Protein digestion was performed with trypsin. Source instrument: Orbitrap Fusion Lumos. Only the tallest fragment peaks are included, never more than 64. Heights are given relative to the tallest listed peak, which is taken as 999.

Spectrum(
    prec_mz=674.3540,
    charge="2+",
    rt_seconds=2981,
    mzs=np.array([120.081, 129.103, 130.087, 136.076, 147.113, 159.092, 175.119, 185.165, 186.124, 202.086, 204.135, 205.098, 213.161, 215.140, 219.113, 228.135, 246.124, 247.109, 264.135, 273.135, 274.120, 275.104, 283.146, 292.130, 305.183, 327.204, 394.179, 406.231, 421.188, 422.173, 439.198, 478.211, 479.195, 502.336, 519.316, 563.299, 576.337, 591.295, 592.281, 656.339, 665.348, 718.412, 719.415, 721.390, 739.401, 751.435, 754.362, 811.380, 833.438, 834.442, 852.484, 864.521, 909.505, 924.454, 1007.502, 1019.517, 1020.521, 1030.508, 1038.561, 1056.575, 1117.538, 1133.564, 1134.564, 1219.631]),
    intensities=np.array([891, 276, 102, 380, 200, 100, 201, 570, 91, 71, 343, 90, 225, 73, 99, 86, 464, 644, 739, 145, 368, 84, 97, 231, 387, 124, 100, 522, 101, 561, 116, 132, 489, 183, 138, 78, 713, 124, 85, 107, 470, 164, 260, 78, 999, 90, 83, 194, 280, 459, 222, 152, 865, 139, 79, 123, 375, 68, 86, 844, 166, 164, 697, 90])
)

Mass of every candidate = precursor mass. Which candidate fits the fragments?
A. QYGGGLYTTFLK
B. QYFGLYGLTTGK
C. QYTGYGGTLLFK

Option B: QYFGLYGLTTGK. The matched b and y ions number 4 for A, 13 for B and 4 for C.

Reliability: 0.99
Matched peaks: immonium F at 120.081 | y1-H2O at 129.103 | y1-NH3 at 130.087 | immonium Y at 136.076 | y1 at 147.113 | y2-H2O at 186.124 | y2 at 204.135 | int FG at 205.098 | int LT at 215.140 | a2 at 264.135 | b2-H2O at 274.120 | b2-NH3 at 275.104 | b2 at 292.130 | y3 at 305.183 | y4 at 406.231 | b3-H2O at 421.188 | b3-NH3 at 422.173 | b3 at 439.198 | b4-H2O at 478.211 | b4-NH3 at 479.195 | y5 at 519.316 | y6 at 576.337 | b5-H2O at 591.295 | b5-NH3 at 592.281 | precursor-H2O 2+ at 665.348 | y7-H2O at 721.390 | y7 at 739.401 | b6-H2O at 754.362 | b7-H2O at 811.380 | y8 at 852.484 | y9 at 909.505 | y10-H2O at 1038.561 | y10 at 1056.575 | y11 at 1219.631